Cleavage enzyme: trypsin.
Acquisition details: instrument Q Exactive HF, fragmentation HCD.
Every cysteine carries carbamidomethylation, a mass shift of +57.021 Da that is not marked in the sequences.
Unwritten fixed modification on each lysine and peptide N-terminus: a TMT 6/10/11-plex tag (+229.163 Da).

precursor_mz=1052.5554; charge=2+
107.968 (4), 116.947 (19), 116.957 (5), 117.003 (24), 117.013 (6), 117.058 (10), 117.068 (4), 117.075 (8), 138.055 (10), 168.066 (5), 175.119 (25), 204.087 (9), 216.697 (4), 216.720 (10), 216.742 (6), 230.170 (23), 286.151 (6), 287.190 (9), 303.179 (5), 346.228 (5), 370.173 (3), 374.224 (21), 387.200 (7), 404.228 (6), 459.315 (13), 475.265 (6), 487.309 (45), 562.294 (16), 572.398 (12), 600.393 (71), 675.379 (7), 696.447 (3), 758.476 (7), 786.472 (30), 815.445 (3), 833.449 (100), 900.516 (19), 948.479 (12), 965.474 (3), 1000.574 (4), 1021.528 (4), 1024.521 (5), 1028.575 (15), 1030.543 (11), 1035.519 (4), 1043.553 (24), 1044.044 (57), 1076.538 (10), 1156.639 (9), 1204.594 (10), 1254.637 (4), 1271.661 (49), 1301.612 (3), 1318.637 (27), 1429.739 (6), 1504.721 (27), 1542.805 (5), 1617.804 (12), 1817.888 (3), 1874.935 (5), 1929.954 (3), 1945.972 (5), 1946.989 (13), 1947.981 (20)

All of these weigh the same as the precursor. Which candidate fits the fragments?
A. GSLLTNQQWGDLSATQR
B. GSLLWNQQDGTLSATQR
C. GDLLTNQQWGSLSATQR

Option B, GSLLWNQQDGTLSATQR. A count of matched b and y ions gives 16 for A, 24 for B and 11 for C.

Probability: 99%
Peak identities: 175.119 -> y1 | 230.170 -> cleaved tag | 286.151 -> y2-NH3 | 287.190 -> b1 | 303.179 -> y2 | 346.228 -> a2 | 374.224 -> b2 | 387.200 -> y3-NH3 | 404.228 -> y3 | 459.315 -> a3 | 475.265 -> y4 | 487.309 -> b3 | 562.294 -> y5 | 572.398 -> a4 | 600.393 -> b4 | 675.379 -> y6 | 758.476 -> a5 | 786.472 -> b5 | 815.445 -> y8-H2O | 833.449 -> y8 | 900.516 -> b6 | 948.479 -> y9 | 1000.574 -> a7 | 1028.575 -> b7 | 1043.553 -> prec-H2O++ | 1044.044 -> prec-NH3++ | 1076.538 -> y10 | 1156.639 -> b8 | 1204.594 -> y11 | 1254.637 -> b9-NH3 | 1271.661 -> b9 | 1301.612 -> y12-NH3 | 1318.637 -> y12 | 1429.739 -> b11 | 1504.721 -> y13 | 1542.805 -> b12 | 1617.804 -> y14